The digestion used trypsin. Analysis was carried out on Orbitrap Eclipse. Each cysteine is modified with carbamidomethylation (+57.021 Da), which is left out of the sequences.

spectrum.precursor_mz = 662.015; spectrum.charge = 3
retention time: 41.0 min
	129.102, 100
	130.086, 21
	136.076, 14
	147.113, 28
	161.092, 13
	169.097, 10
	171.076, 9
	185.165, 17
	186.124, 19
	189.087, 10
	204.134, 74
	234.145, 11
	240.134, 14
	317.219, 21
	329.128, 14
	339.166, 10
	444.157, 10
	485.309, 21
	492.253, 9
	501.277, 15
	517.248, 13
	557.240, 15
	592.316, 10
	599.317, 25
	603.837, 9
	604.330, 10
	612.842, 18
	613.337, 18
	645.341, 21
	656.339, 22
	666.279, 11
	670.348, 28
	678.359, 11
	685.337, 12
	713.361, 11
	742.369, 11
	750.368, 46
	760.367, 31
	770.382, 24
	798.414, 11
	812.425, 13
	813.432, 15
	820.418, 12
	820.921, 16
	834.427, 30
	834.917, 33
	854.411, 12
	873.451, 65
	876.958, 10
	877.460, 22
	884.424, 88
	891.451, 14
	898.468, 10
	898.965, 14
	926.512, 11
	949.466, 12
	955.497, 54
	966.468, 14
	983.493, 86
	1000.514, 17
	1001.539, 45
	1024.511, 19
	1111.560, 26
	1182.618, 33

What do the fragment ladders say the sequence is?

The 3+ precursor at m/z 662.015 corresponds to a neutral mass of 1983.023 Da.

y ladder (C-terminus first), start = water + proton (19.018):
y1 147.113: +128.095 = K
y2 204.134: +57.021 = G
y3 317.219: +113.085 = L/I
y5 485.309: +168.090 = perhaps A + P (order unknown)
y6 645.341: +160.032 = C(+57.02)
y7 760.367: +115.026 = D
y8 873.451: +113.084 = L/I
y9 1001.539: +128.088 = K
The whole peptide (MH+) lies 982.49 above the last y ion, matching a stretch of undetermined residues

The b-ion series, read from the N-terminus, with a start of 1.007 (one proton):
b? 599.317: +598.310 = a stretch of undetermined residues
b? 713.361: +114.044 = N
b? 770.382: +57.021 = G
b? 884.424: +114.042 = N
b? 983.493: +99.069 = V

Putting the steps together: [598.310 Da]NGNVKLDC[168.090 Da]LGK. This is not a full sequence. I and L are not distinguished.

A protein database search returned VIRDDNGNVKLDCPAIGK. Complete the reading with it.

VIRDD weighs 598.307, for the gap of 598.310.
PA weighs 168.090, for the gap of 168.090.
The peptide's calculated mass is 1983.021 Da.

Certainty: 99%
Peak assignments:
m/z 129.102: y1-H2O
m/z 130.086: y1-NH3
m/z 147.113: y1
m/z 169.097: int PA
m/z 185.165: a2
m/z 186.124: y2-H2O
m/z 204.134: y2
m/z 317.219: y3
m/z 329.128: int CPA
m/z 444.157: int DCPA
m/z 485.309: y5
m/z 492.253: b9++
m/z 501.277: y9++
m/z 517.248: int KLDC
m/z 599.317: b5
m/z 603.837: b11-H2O++
m/z 604.330: b11-NH3++
m/z 612.842: b11++
m/z 645.341: y6
m/z 656.339: prec-NH3+++
m/z 670.348: b12++
m/z 713.361: b6
m/z 750.368: b13++
m/z 760.367: y7
m/z 770.382: b7
m/z 873.451: y8
m/z 884.424: b8
m/z 955.497: a9
m/z 966.468: b9-NH3
m/z 983.493: b9
m/z 1001.539: y9